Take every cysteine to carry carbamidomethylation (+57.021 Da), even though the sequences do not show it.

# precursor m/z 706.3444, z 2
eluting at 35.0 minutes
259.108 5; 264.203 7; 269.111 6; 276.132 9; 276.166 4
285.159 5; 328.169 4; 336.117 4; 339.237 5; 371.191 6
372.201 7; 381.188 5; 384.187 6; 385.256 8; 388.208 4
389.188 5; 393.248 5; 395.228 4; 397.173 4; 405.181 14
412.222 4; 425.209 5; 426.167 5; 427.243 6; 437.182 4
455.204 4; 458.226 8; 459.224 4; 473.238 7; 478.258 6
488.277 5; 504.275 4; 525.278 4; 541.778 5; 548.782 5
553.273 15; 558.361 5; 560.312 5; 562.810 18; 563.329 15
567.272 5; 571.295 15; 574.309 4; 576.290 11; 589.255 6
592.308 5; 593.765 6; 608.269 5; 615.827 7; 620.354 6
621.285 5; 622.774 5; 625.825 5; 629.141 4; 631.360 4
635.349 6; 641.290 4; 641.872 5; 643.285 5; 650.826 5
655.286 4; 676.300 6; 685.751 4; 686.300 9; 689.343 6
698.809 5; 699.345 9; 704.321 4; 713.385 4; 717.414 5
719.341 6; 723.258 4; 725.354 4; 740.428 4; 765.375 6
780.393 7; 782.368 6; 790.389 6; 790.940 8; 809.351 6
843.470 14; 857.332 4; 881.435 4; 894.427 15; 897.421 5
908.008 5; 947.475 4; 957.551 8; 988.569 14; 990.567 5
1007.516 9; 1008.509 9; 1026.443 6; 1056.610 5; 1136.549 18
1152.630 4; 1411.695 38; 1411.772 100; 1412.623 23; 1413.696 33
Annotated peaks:
259.108,b2-NH3
276.132,b2
405.181,b3
488.277,y4
894.427,y8
1007.516,y9
1136.549,y10
Candidates: {"FQELDGYALEAR": "90%"}
Modified residues: none | Calculated monoisotopic mass: 1410.6779 Da | Precursor mass error: -2.6 ppm | Explained intensity: 9% | Bond coverage: 4 of 11 | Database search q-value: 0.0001 | Protein's organism: Caulobacter vibrioides | Order not shown by the fragments: F1-Q2, D5-A8, L9-R12

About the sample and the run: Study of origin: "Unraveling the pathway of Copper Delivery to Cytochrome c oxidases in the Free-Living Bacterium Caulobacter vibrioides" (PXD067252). Sample from Caulobacter vibrioides NA1000. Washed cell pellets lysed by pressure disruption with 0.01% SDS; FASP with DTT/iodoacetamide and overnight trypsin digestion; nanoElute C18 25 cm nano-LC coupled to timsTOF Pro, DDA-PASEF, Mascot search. Recorded for this sample: strain: NA1000; material: whole cells. The digestion used trypsin. MS used: timsTOF Pro.